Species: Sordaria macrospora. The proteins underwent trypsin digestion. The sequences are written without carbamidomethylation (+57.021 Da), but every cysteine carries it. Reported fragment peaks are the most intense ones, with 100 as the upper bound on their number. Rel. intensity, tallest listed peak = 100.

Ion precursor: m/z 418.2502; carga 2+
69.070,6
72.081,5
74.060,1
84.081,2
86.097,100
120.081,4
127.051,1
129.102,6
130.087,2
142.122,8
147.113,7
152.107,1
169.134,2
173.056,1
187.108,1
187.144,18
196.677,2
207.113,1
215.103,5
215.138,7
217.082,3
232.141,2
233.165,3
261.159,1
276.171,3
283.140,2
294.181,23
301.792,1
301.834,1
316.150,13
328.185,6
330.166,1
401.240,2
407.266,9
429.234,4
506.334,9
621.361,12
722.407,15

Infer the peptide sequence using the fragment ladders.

The precursor ion (m/z 418.2502, charge 2+) has a neutral mass of 834.486 Da.

y ions: C-terminus first, starting mass water plus a proton (19.018):
y1 147.113: +128.095 = K
y2 294.181: +147.068 = F
y3 407.266: +113.085 = L/I
y4 506.334: +99.068 = V
y5 621.361: +115.027 = D
y6 722.407: +101.046 = T
MH+ - last y ion: 113.09 = L/I

Starting from a proton (1.007), the b series reads from the N-terminus:
b2 215.138: +214.131 = maybe L/I + T; order not shown
b3 330.166: +115.028 = D
b4 429.234: +99.068 = V
From the final b ion to the whole peptide (MH+ minus water): 388.25 = a gap that this step does not resolve

The peptide comes out as ITDVIFK, calculated mass 834.485 Da. Note that the steps do not separate L from I.

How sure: 0.99
Fragment matches:
Imm-V: 72.081
Imm-T: 74.060
Imm-K-NH3: 84.081
Imm-L/I: 86.097
Imm-F: 120.081
y1-H2O: 129.102
y1-NH3: 130.087
y1: 147.113
int. DV-CO: 187.108
a2: 187.144
int. DV: 215.103
b2: 215.138
int. TD: 217.082
int. IF-CO: 233.165
int. IF: 261.159
y2-H2O: 276.171
y2: 294.181
int. TDV: 316.150
int. DVI: 328.185
b3: 330.166
a4: 401.240
y3: 407.266
b4: 429.234
y4: 506.334
y5: 621.361
y6: 722.407